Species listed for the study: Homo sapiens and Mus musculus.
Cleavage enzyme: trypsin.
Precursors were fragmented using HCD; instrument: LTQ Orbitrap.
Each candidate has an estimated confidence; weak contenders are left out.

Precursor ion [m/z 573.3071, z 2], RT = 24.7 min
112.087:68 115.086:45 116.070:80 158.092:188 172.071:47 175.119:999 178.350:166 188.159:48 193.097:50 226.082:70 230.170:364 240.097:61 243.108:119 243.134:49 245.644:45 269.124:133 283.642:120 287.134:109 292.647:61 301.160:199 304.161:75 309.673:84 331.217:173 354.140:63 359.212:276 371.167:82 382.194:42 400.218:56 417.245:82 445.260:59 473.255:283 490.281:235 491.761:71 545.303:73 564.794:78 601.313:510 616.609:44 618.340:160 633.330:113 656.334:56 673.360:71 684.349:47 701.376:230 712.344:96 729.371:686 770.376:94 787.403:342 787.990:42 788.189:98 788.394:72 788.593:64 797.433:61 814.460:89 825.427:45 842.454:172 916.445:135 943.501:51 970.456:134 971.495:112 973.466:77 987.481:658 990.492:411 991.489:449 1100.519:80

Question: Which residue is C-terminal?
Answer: R, that is, arginine.

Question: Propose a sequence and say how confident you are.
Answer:
* [+229.1629]-ENQQLER 99%

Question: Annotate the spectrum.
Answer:
m/z 175.119: y1 +R
m/z 304.161: y2 +E
m/z 417.245: y3 +L
m/z 545.303: y4 +Q
m/z 673.360: y5 +Q
m/z 787.403: y6 +N
m/z 359.212: b1 +[+229.1629]-E
m/z 473.255: b2 +N
m/z 601.313: b3 +Q
m/z 729.371: b4 +Q
m/z 842.454: b5 +L
m/z 971.495: b6 +E
m/z 158.092: y1-NH3
m/z 287.134: y2-NH3
m/z 400.218: y3-NH3
m/z 656.334: y5-NH3
m/z 770.376: y6-NH3
m/z 712.344: b4-NH3
m/z 825.427: b5-NH3
m/z 331.217: a1
m/z 445.260: a2
m/z 701.376: a4
m/z 814.460: a5
m/z 943.501: a6
m/z 564.794: p-NH3^2
m/z 243.108: int NQ
m/z 243.134: int LE
m/z 371.167: int NQQ
m/z 112.087: Imm-R-NH3
m/z 230.170: tag ion

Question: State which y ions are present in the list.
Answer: y1, y2, y3, y4, y5 and y6.

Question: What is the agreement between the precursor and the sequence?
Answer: The theoretical m/z is 573.3092, which gives an error of -3.7 ppm.

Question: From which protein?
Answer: Protein Daple (CCDC88C, Q9P219, Homo sapiens), residues 729 to 735.